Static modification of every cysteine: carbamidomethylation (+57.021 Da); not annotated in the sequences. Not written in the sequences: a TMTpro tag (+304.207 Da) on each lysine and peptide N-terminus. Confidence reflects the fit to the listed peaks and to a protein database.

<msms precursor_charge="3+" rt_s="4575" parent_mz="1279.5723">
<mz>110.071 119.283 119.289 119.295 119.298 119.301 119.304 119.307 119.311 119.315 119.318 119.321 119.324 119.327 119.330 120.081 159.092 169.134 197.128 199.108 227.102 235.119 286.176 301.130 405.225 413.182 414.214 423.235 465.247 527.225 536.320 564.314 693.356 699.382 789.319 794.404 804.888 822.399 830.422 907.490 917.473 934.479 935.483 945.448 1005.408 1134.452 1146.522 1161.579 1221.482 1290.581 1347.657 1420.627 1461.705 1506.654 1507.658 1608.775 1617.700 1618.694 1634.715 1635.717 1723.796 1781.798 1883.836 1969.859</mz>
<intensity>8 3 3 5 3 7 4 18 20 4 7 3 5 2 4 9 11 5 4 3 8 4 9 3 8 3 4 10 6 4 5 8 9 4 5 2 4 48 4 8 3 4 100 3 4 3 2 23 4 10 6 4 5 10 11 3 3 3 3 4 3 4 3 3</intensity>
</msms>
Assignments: {"b5": 935.483, "b4": 822.399, "b7": 1161.579, "Imm-W": 159.092, "y14 isotope": 1507.658, "y12": 1290.581, "y4": 423.235, "y14": 1506.654, "b3": 693.356, "Imm-F": 120.081, "y3": 286.176, "PE internal": 227.102, "y4-H2O": 405.225, "Imm-H": 110.071, "b2": 564.314, "a5": 907.490, "b8": 1347.657, "b1": 465.247, "b9": 1461.705, "PEWNFD internal": 789.319, "PV-CO internal": 169.134, "y5": 536.320, "HP internal": 235.119, "y6": 699.382, "y7": 830.422, "PV internal": 197.128, "y15 isotope": 1635.717, "YLH internal": 414.214, "PEWN internal": 527.225, "b5-H2O": 917.473, "PE-CO internal": 199.108, "y8": 945.448, "b11": 1723.796, "b10": 1608.775, "PEW internal": 413.182, "y15": 1634.715, "y18": 1969.859, "WN internal": 301.130, "a4": 794.404, "y10": 1146.522}
Peptide: CVEELPEWNFDGSSTFQSEGSNSDMYLHPVA 99%
Modified residues: only the fixed ones; Theoretical neutral mass: 3835.6943 Da; Intensity explained: 75%; Backbone bonds with an ion: 21 of 30; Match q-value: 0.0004; Observed mass: 3835.695 Da; Cleavage: one end was not made by the enzyme; Order not shown by the fragments: P6-E7, G12-S13, S14-F16, S18-E19, G20-S21, N22-S23, P29-A31

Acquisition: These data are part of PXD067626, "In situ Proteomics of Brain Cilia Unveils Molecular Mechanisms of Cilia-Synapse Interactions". Sample origin: Mus musculus. Recorded for this sample: extract: streptavidin-enriched biotinylated proteins. Protease: trypsin. Fragmentation by HCD.